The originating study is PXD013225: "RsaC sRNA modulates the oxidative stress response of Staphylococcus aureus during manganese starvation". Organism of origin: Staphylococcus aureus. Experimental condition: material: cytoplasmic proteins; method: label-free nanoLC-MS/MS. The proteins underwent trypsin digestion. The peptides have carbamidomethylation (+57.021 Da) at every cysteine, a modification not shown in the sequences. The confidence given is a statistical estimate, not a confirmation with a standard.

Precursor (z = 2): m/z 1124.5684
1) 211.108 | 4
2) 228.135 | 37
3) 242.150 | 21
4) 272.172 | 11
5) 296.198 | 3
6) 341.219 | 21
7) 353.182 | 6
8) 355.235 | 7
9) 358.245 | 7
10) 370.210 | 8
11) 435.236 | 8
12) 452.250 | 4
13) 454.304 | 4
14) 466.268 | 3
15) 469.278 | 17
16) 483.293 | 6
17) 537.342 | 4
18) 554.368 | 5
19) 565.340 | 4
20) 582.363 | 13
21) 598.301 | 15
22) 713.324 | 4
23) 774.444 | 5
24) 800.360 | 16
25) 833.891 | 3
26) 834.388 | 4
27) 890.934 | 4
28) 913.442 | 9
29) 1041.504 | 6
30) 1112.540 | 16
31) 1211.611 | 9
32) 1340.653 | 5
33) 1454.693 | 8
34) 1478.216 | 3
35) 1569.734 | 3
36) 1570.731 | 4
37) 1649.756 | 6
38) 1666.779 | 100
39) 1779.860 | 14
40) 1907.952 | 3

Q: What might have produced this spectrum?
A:
* VQLQLPDNEVAQISDYYPR	99%

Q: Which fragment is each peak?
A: 1666.779 y14+ | 228.135 b2+ | 341.219 b3+ | 242.150 int QL | 469.278 b4+ | 1112.540 y9+ | 800.360 y6+ | 598.301 y4+ | 1779.860 y15+ | 582.363 b5+ | 272.172 y2+ | 913.442 y7+ | 1211.611 y10+ | 370.210 int QLQ | 1454.693 y12+ | 435.236 y3+ | 355.235 int LQL | 1649.756 y14-NH3+ | 483.293 int QLQL | 1041.504 y8+ | 1340.653 y11+ | 554.368 a5+ | 565.340 b5-NH3+ | 211.108 b2-NH3+ | 834.388 y14++ M+1 | 452.250 b4-NH3+ | 713.324 y5+ | 1570.731 y13+ M+1 | 833.891 y14++ | 1569.734 y13+